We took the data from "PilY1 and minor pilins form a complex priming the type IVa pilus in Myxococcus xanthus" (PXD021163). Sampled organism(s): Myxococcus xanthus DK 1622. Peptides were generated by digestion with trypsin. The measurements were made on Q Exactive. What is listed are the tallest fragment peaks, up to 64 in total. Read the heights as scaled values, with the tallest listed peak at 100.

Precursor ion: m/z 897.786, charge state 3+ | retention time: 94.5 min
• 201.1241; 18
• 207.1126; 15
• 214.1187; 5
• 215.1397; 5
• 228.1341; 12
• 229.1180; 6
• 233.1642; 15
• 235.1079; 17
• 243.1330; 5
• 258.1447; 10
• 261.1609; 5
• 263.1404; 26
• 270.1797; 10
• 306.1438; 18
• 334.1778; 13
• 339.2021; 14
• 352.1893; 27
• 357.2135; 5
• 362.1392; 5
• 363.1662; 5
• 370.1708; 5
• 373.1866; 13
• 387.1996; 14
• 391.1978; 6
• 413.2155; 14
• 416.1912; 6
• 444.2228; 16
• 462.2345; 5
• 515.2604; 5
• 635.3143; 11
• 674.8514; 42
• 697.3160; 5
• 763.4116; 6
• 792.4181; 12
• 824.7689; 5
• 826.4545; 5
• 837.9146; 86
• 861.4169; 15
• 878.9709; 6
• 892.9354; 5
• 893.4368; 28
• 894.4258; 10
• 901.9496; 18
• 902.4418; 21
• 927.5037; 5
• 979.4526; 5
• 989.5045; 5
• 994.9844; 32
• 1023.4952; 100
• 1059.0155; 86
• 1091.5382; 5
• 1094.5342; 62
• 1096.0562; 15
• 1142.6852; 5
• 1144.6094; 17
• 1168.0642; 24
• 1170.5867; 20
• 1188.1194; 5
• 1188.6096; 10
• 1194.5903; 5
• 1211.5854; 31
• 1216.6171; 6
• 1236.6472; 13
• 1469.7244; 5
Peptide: VGISFAAGWQPNDFALRPETFPDR
Chance of being right: 0.99
Mods: none
Elemental formula: C124H179N33O35
Calculated mass: 2690.3241 Da
Bond coverage: 12 of 23
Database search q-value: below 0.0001
Protein's organism: Myxococcus xanthus
Precursor neutral mass: 2690.336 Da
Order not fixed by the main ion series: V1-I3, P11-D13, F14-R17, P18-E19, T20-F21, P22-R24
Interpreted peaks:
* 387.1996 = y3 +PDR
* 635.3143 = y5 +TF
* 861.4169 = y7 +PE
* 674.8514 = y11++
* 837.9146 = y14++ +PND
* 901.9496 = y15++ +Q
* 994.9844 = y16++ +W
* 1023.4952 = y17++ +G
* 1059.0155 = y18++ +A
* 1094.5342 = y19++ +A
* 1168.0642 = y20++ +F
* 1211.5854 = y21++ +S
* 270.1797 = b3 +VGI
* 357.2135 = b4 +S
* 370.1708 = y3-NH3
* 892.9354 = y15-H2O++
* 893.4368 = y15-NH3++
* 339.2021 = b4-H2O
* 201.1241 = int IS
* 207.1126 = int SF-CO
* 235.1079 = int SF
* 258.1447 = int GIS
* 306.1438 = int SFA